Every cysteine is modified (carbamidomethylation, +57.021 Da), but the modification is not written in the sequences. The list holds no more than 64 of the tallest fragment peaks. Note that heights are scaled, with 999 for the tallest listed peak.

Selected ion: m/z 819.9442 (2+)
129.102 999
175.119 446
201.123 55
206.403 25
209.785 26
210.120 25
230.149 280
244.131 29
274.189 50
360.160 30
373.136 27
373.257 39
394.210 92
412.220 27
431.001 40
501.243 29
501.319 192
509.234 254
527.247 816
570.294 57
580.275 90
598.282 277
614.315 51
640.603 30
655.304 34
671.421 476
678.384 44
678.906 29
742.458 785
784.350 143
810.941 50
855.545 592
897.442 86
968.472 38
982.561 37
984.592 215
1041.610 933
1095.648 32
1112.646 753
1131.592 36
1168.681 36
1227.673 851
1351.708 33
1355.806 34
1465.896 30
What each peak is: y1 +R at 175.119, y2 +V at 274.189, y3 +V at 373.257, y4 +Q at 501.319, y6 +GL at 671.421, y7 +A at 742.458, y8 +I at 855.545, y9 +E at 984.592, y10 +G at 1041.610, y11 +A at 1112.646, y12 +D at 1227.673, y13²⁺ +K at 678.384, b4 at 412.220, b5 +D at 527.247, b6 +A at 598.282, b7 +G at 655.304, b8 +E at 784.350, b9 +I at 897.442, b10 +A at 968.472, b4-H2O at 394.210, b5-H2O at 509.234, b6-H2O at 580.275, a6 at 570.294, precursor-H2O²⁺ at 810.941, int. TK at 230.149, int. KD at 244.131, int. DAGE at 373.136
Leading candidate: [-17.0265]-QATKDAGEIAGLQVVR [high, 99%]
Molecular formula: C70H119N21O24; Monoisotopic mass: 1637.8737 Da; Precursor mass error: +0.1 ppm; Matched intensity: 83%; Backbone bonds with an ion: 12 of 15; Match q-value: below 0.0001; From protein: Chaperone protein DnaK (dnaK, A0A060HMF2); Organism: Nitrososphaera viennensis; Order not shown by the fragments: Q1-T3, G11-L12

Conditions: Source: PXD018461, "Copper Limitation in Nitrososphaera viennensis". In terms of species, the sample is from Nitrososphaera viennensis EN76. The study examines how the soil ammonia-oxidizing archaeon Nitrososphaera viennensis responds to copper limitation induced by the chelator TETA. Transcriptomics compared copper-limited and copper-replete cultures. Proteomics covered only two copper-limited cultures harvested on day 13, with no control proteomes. Sample conditions: strain: EN76; material: cells; treatment: copper limitation (TETA chelator); time: 13 days; extract: TRIzol protein extract. The proteins were cleaved with trypsin. Recorded on Q Exactive Plus. Fragments with a clear isotope pattern were recalculated as singly charged ions.